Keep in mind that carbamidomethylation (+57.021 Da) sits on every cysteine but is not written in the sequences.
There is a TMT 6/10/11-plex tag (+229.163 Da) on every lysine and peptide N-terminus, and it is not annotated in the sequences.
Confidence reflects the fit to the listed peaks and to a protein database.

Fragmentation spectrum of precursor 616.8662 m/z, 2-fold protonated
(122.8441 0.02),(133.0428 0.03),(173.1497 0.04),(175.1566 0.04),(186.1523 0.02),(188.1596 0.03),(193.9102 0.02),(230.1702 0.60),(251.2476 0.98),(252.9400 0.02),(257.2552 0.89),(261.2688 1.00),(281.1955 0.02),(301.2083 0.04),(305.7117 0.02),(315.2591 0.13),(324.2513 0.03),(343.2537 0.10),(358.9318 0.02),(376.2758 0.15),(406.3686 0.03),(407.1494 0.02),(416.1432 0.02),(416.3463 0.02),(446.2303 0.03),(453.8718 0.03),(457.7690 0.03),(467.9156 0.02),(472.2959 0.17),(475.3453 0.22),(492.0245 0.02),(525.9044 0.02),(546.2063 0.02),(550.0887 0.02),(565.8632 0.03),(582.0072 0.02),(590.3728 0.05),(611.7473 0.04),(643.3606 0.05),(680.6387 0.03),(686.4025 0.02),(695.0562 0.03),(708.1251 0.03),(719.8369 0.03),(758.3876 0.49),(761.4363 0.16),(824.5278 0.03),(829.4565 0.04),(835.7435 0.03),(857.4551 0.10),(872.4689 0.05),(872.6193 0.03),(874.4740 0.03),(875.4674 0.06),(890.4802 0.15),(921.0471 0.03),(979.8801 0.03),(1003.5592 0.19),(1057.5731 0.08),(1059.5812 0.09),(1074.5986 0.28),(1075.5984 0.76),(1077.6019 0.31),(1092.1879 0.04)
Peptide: IEGNDVK
ID confidence: 0.95
Chemical formula: C48[13C]8H95N11[15N]2O17 | Mass error: +0.0 ppm | Matched intensity: 30% | Bond coverage: 5 of 6 | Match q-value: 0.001 | Protein match: Calcium-transporting ATPase (MGAL_10B034809, A0A8B6G4E0) | Residues: 372-378 | Observed mass: 1231.718 Da | Residues whose order the peaks leave open: G3-N4
Peak labels: {"230.1702": "whole tag", "758.3876": "b5", "475.3453": "y2", "472.2959": "b2", "761.4363": "y5", "376.2758": "y1", "890.4802": "y6", "315.2591": "a1", "857.4551": "b6", "343.2537": "b1", "643.3606": "b4", "590.3728": "y3", "872.4689": "y6-H2O", "829.4565": "a6", "686.4025": "y4-H2O", "416.1432": "int EGND"}

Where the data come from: Sample source (organism): Mytilus galloprovincialis. Sample conditions: run type: fraction series; material: gills; mixed conditions: control, solvent control (acetone) and TDCPP 10 µg/L at 7 and 28 days; extract: high pH reversed-phase peptide fraction; fraction: fraction 3. For digestion, trypsin was used. MS/MS acquired on LTQ Orbitrap Elite.